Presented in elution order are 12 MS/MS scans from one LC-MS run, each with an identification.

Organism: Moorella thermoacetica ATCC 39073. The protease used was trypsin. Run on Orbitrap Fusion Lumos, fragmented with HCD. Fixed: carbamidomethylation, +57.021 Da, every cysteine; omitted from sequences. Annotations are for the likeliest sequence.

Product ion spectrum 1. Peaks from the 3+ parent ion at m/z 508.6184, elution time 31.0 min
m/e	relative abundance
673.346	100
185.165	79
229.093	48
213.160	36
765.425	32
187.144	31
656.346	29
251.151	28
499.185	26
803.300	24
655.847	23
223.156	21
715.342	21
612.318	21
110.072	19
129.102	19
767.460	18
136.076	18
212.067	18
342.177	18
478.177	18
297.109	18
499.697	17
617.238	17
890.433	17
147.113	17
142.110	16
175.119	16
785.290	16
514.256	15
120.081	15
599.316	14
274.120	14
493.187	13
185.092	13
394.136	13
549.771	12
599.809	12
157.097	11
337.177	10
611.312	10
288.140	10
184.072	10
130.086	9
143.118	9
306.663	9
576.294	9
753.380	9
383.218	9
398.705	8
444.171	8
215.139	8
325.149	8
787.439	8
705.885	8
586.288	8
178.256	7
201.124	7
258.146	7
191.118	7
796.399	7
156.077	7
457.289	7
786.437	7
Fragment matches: 147.113 is y1 +K; 753.380 is y6; 890.433 is y7 +H; 514.256 is y8++ +H; 549.771 is y9++ +A; 655.847 is y11++ +IV; 213.160 is b2 +LV; 129.102 is y1-H2O; 130.086 is y1-NH3; 258.146 is y2-NH3; 185.165 is a2; 110.072 is Imm-H; 136.076 is Imm-Y; 656.346 is y11++ isotope
Best hit: LVIVAHHDYLSQK via the M+1 peak
Probability correct: 0.99

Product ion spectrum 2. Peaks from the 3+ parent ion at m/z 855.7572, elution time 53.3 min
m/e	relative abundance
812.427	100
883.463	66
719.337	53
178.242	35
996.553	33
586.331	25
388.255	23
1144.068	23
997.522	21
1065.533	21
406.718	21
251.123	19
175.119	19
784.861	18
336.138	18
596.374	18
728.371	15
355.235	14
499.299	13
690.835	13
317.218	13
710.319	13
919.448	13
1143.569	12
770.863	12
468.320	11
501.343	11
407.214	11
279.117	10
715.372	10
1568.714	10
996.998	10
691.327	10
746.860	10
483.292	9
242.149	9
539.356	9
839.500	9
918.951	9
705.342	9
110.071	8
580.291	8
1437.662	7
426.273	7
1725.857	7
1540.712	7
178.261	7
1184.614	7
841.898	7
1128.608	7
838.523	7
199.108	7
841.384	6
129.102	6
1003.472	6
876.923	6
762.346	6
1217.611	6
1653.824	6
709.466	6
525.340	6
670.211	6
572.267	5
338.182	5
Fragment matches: 175.119 is y1 +R; 499.299 is y5; 586.331 is y6 +S; 715.372 is y7 +E; 812.427 is y8 +P; 406.718 is y8++; 883.463 is y9 +A; 996.553 is y10 +I; 1184.614 is y12 +GM; 918.951 is y19++; 996.998 is y20++ +R; 1065.533 is y21++ +H; 1143.569 is y23++ +GV; 279.117 is b2 +MF; 336.138 is b3 +G; 572.267 is b5 +VH; 728.371 is b6 +R; 690.835 is b13++; 1437.662 is b14 +G; 719.337 is b14++; 1568.714 is b15 +M; 784.861 is b15++; 876.923 is b17++ +IA; 251.123 is a2; 1540.712 is a15; 110.071 is Imm-H; 919.448 is y19++ isotope; 1144.068 is y23++ isotope
Best hit: MFGVHRPPEGTGNGMIAPESPGGIR via the M+1 peak
Probability correct: 0.99

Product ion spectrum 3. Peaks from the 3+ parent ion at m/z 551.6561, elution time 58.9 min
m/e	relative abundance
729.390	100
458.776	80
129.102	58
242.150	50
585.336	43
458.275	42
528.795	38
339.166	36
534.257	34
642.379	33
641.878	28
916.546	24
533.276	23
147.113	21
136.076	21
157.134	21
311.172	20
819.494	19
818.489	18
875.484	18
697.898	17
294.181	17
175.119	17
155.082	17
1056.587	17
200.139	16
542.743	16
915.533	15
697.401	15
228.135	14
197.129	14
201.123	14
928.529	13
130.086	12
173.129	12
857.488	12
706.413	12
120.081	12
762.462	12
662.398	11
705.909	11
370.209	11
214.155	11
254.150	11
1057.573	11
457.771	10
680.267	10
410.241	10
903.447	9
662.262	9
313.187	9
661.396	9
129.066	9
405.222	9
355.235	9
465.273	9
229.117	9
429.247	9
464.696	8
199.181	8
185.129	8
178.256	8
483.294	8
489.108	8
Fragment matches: 175.119 is y1 +R; 729.390 is y6; 857.488 is y7 +K; 429.247 is y7++; 928.529 is y8 +A; 1056.587 is y10 +GA; 528.795 is y10++; 585.336 is y11++ +L; 641.878 is y12++ +I; 705.909 is y13++ +Q; 129.066 is b2 +GA; 242.150 is b3 +L; 370.209 is b4 +Q; 483.294 is b5 +I; 697.401 is y13-NH3++; 214.155 is a3; 313.187 is internal-ALQ; 355.235 is internal-LQI; 642.379 is y12++ isotope; 697.898 is y13-NH3++ isotope; 706.413 is y13++ isotope
Best hit: GALQILGAAKPEQLSR via the M+1 peak
Probability correct: 0.99

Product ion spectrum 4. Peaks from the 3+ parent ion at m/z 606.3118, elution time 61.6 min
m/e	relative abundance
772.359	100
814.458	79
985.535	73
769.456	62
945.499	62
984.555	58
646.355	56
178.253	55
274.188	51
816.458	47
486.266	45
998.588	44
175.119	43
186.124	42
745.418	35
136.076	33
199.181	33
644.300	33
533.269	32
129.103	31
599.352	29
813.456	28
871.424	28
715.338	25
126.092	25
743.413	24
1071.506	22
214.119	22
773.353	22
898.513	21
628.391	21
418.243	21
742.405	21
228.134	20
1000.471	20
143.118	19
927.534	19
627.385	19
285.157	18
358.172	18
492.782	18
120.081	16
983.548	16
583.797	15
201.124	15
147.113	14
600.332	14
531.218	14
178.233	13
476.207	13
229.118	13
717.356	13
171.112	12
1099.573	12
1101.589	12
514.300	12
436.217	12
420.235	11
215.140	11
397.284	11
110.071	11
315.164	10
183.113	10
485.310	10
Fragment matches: 175.119 is y1 +R; 418.243 is y3 +KD; 533.269 is y4 +D; 646.355 is y5 +I; 745.418 is y6 +V; 816.458 is y7 +A; 945.499 is y8 +E; 1101.589 is y10 +GV; 531.218 is b5; 644.300 is b6 +L; 715.338 is b7 +A; 358.172 is b7++; 772.359 is b8 +G; 871.424 is b9 +V; 436.217 is b9++; 1000.471 is b10 +E; 1071.506 is b11 +A; 315.164 is y5-NH3++; 228.134 is internal-AGV
Best hit: RDDGSLAGVEAVIDKDR via the M+1 peak
Probability correct: 0.99

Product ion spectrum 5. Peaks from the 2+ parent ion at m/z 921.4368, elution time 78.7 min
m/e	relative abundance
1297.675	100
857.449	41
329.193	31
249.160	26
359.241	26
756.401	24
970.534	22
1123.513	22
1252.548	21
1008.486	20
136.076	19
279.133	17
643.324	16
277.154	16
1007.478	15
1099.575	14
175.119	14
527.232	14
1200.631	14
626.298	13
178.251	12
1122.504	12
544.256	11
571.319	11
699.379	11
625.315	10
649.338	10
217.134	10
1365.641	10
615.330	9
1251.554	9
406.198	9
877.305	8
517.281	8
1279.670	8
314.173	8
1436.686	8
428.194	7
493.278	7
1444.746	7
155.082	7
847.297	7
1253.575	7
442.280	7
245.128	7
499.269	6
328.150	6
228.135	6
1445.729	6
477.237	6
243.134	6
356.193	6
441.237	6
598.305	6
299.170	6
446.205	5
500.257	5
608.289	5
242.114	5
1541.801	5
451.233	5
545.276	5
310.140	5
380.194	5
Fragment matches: 175.119 is y1 +R; 329.193 is y3 +PG; 442.280 is y4 +I; 571.319 is y5 +E; 1007.478 is y9; 1122.504 is y10 +N[Deamidated]; 1251.554 is y11 +E; 277.154 is b2 +YL; 406.198 is b3 +E; 477.237 is b4 +A; 1252.548 is b11-H2O; 249.160 is a2; 314.173 is internal-LEA; 136.076 is Imm-Y; 1008.486 is y9 isotope; 1123.513 is y10 isotope
Best hit: YLEALEN[Deamidated]GTYDEIPGR via the M+1 peak
Probability correct: 0.90

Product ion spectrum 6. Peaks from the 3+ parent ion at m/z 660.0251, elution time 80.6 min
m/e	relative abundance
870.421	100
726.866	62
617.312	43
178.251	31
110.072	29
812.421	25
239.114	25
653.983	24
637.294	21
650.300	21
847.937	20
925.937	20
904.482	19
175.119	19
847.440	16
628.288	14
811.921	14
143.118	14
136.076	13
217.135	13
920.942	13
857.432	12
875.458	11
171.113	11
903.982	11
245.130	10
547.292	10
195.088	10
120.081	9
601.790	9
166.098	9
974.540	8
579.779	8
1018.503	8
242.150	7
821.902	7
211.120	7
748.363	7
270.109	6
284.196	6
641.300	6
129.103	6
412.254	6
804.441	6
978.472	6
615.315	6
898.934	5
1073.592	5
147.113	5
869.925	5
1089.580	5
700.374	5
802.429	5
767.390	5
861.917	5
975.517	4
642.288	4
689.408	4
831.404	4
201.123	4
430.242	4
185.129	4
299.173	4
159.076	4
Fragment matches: 175.119 is y1 +R; 430.242 is y4 +PGT; 547.292 is y10++; 726.866 is y13++ +PFD; 811.921 is y15++ +GI; 847.440 is y16++ +A; 903.982 is y17++ +L; 171.113 is b2 +AV; 284.196 is b3 +L; 412.254 is b5 +AG; 802.429 is y7-H2O; 143.118 is a2; 242.150 is internal-LAG; 120.081 is Imm-F; 812.421 is y15++ isotope; 847.937 is y16++ isotope; 904.482 is y17++ isotope
Best hit: AVLAGIPFDATTSFRPGTR via the M+1 peak
Probability correct: 0.90

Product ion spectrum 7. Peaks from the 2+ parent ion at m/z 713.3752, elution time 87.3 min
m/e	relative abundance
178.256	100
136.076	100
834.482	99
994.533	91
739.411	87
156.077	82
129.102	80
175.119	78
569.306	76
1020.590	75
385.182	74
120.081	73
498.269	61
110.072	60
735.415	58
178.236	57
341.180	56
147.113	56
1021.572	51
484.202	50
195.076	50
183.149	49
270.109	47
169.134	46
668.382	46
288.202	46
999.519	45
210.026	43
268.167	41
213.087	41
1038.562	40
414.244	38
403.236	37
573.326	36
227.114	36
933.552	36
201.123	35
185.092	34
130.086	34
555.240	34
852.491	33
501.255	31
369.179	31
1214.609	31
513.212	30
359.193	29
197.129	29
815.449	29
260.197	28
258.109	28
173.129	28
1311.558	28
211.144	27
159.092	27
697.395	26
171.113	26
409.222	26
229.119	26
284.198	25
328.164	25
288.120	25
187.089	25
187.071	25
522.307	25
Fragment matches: 175.119 is y1 +R; 409.222 is y3 +YA; 522.307 is y4 +I; 735.415 is y6 +NV; 834.482 is y7 +V; 933.552 is y8 +V; 1020.590 is y9 +S; 258.109 is b3 +AGE; 999.519 is b10-NH3; 120.081 is Imm-F; 136.076 is Imm-Y
Best hit: AGEFSVVNVIYAR via the M+1 peak
Probability correct: 0.90

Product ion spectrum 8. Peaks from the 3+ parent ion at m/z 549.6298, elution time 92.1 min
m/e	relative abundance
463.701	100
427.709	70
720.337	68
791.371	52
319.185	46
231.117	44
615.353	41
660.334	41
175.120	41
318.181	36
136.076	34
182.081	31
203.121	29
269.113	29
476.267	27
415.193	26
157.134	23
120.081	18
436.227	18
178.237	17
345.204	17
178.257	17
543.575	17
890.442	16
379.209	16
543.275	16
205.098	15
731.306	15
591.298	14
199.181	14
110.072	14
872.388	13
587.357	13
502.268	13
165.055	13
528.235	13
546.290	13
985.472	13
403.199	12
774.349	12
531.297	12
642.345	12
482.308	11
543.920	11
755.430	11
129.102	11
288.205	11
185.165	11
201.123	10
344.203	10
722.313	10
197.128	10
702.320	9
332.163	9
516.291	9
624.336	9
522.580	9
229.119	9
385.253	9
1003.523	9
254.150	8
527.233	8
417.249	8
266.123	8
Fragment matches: 175.120 is y1 +R; 288.205 is y2 +L; 417.249 is y3 +E; 546.290 is y4 +E; 660.334 is y5 +N; 791.371 is y6 +M; 890.442 is y7 +V; 1003.523 is y8 +L; 502.268 is y8++; 543.275 is b5; 642.345 is b6 +V; 755.430 is b7 +L; 774.349 is y6-NH3; 624.336 is b6-H2O; 344.203 is internal-LVM
Best hit: TAIQEVLVMNEELR via the M+2 peak
Probability correct: 0.99

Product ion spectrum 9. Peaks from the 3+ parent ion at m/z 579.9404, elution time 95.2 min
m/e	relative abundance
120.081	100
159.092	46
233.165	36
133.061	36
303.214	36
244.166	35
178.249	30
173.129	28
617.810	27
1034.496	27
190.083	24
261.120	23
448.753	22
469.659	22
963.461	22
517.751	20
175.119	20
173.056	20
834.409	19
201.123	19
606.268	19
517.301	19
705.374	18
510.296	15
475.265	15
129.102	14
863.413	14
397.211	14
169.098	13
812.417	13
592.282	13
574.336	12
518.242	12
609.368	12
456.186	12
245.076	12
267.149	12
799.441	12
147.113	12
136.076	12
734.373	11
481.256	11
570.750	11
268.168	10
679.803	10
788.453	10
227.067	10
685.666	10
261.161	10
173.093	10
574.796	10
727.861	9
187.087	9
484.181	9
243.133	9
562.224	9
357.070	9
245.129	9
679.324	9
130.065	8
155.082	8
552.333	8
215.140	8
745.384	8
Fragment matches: 175.119 is y1 +R; 303.214 is y2 +K; 475.265 is y4 +GD; 574.336 is y5 +V; 705.374 is y6 +M; 834.409 is y7 +E; 963.461 is y8 +E; 1034.496 is y9 +A; 517.751 is y9++; 617.810 is y11++ +SI; 245.076 is b2 +ED; 227.067 is b2-H2O; 484.181 is b4-H2O; 159.092 is Imm-W
Best hit: EDAWSIAEEMVGDKR via the M+2 peak
Probability correct: 0.99

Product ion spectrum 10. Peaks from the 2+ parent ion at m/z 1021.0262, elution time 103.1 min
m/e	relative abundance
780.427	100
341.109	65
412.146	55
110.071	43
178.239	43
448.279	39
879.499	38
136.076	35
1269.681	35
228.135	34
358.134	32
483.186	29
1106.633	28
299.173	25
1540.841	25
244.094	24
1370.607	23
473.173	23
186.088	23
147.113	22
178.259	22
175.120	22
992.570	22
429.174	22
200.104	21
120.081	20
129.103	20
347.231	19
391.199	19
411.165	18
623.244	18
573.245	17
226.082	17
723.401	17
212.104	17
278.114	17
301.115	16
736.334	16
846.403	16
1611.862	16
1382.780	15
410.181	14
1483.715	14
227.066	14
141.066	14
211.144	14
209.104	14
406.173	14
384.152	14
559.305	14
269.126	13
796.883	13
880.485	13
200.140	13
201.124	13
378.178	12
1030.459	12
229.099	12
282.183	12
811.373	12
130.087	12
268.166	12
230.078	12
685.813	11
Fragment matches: 147.113 is y1 +K; 347.231 is y3 +SL; 448.279 is y4 +T; 723.401 is y6 +FQ; 780.427 is y7 +G; 879.499 is y8 +V; 992.570 is y9 +L; 1106.633 is y10 +N; 1269.681 is y11 +Y; 1382.780 is y12 +L; 1540.841 is y14 +GT; 1611.862 is y15 +A; 244.094 is b2 +QD; 358.134 is b3 +N; 429.174 is b4 +A; 129.103 is y1-H2O; 130.087 is y1-NH3; 559.305 is y5-NH3; 226.082 is b2-H2O; 227.066 is b2-NH3; 341.109 is b3-NH3; 411.165 is b4-H2O; 412.146 is b4-NH3; 483.186 is b5-NH3; 1030.459 is b10-H2O; 186.088 is internal-NA; 200.104 is internal-AAG; 200.140 is internal-NL-CO; 201.124 is internal-SL; 228.135 is internal-NL; 230.078 is internal-DN; 278.114 is internal-YN; 301.115 is internal-DNA; 391.199 is internal-LYN; 120.081 is Imm-F; 136.076 is Imm-Y
Best hit: QDNAAGTLYNLVGFQTSLK via the M+1 peak
Probability correct: 0.99

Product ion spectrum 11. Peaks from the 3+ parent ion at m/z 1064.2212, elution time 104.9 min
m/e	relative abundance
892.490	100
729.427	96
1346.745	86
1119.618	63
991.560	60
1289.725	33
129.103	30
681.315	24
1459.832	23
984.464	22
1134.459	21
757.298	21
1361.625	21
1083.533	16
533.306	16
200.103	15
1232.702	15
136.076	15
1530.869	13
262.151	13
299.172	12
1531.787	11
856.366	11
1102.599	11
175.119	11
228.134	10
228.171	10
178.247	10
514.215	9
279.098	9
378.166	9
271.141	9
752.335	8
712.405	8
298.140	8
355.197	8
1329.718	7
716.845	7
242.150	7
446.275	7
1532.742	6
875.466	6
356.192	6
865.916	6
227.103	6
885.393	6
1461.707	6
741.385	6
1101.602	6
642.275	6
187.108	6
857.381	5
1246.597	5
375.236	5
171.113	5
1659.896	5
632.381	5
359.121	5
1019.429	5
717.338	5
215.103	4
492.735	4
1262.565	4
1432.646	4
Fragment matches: 175.119 is y1 +R; 262.151 is y2 +S; 375.236 is y3 +I; 446.275 is y4 +A; 533.306 is y5 +S; 729.427 is y7 +PV; 892.490 is y8 +Y; 991.560 is y9 +V; 1119.618 is y10 +Q; 1232.702 is y11 +L; 1289.725 is y12 +G; 1346.745 is y13 +G; 1459.832 is y14 +L; 1530.869 is y15 +A; 228.171 is b2 +VK; 741.385 is b7; 984.464 is b9 +QD; 492.735 is b9++; 1083.533 is b10 +V; 1246.597 is b11 +Y; 1361.625 is b12 +D; 681.315 is b12++; 865.916 is b16++; 712.405 is y7-NH3; 875.466 is y8-NH3; 1101.602 is y10-H2O; 1102.599 is y10-NH3; 1329.718 is y13-NH3; 171.113 is internal-VA; 187.108 is internal-VS; 200.103 is internal-AQ; 215.103 is internal-DV; 227.103 is internal-PE; 228.134 is internal-QV; 242.150 is internal-LQ; 271.141 is internal-AQA; 279.098 is internal-YD; 298.140 is internal-PEA; 299.172 is internal-VAQ; 355.197 is internal-KPE; 356.192 is internal-GGLQ; 359.121 is internal-DQD; 378.166 is internal-DVY; 514.215 is internal-PEATD; 642.275 is internal-PEATDQ; 136.076 is Imm-Y
Best hit: VKPEATDQDVYDVAQALGGLQVYPVSAISR via the M+1 peak
Probability correct: 0.98

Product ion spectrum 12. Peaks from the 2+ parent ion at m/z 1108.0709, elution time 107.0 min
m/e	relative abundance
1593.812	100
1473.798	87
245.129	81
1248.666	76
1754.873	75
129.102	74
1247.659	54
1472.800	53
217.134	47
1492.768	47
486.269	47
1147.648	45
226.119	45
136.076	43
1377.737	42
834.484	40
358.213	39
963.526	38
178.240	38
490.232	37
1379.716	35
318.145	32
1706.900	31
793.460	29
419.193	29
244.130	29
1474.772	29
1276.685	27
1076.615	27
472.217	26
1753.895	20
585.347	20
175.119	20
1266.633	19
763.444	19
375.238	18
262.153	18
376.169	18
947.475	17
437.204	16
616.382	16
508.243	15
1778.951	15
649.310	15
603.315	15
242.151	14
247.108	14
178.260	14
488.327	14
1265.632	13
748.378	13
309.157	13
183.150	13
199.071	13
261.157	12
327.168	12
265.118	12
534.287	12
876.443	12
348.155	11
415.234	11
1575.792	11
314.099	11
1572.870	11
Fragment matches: 175.119 is y1 +R; 262.153 is y2 +S; 375.238 is y3 +L; 488.327 is y4 +L; 616.382 is y5 +Q; 763.444 is y6 +F; 834.484 is y7 +A; 963.526 is y8 +E; 1076.615 is y9 +L; 1147.648 is y10 +A; 1276.685 is y11 +E; 1377.737 is y12 +T; 1492.768 is y13 +D; 1593.812 is y14 +T; 1706.900 is y15 +I; 437.204 is b4; 508.243 is b5 +A; 245.129 is y2-NH3; 358.213 is y3-NH3; 1474.772 is y13-H2O; 1575.792 is y14-H2O; 318.145 is b3-H2O; 419.193 is b4-H2O; 490.232 is b5-H2O; 603.315 is b6-H2O; 242.151 is internal-QL; 247.108 is internal-TY-H2O; 265.118 is internal-TY; 348.155 is internal-EAF; 136.076 is Imm-Y
Best hit: ATYTAITDTEALEAFQLLSR via the M+1 peak
Probability correct: 0.99